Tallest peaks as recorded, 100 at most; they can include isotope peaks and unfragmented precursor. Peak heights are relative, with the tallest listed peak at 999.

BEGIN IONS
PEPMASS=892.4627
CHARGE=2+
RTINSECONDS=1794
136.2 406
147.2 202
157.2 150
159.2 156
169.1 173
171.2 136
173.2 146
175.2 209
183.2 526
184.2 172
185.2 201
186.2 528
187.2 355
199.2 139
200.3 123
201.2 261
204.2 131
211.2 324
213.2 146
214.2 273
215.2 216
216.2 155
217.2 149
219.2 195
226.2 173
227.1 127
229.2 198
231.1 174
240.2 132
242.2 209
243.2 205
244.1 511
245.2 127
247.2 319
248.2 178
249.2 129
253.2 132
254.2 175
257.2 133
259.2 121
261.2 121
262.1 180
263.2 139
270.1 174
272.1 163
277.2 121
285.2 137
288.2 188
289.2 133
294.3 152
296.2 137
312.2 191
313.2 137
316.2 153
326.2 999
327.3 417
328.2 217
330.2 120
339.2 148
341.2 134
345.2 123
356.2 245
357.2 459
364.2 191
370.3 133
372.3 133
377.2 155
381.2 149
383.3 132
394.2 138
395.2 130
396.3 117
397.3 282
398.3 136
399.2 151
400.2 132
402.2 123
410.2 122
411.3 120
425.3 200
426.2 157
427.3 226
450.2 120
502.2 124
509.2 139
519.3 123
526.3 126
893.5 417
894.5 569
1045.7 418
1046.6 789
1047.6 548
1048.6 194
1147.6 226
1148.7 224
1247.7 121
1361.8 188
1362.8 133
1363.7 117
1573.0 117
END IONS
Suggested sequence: unknown
Neutral mass: 1782.911 Da

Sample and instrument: The sample was taken from Apis mellifera. Sample conditions: material: hemocytes; extract: cell-surface tryptic shaving peptides. Cleaved with trypsin. Instrument: Orbitrap Exploris 240, HCD. MS2 resolution: low (0.5 m/z tolerance).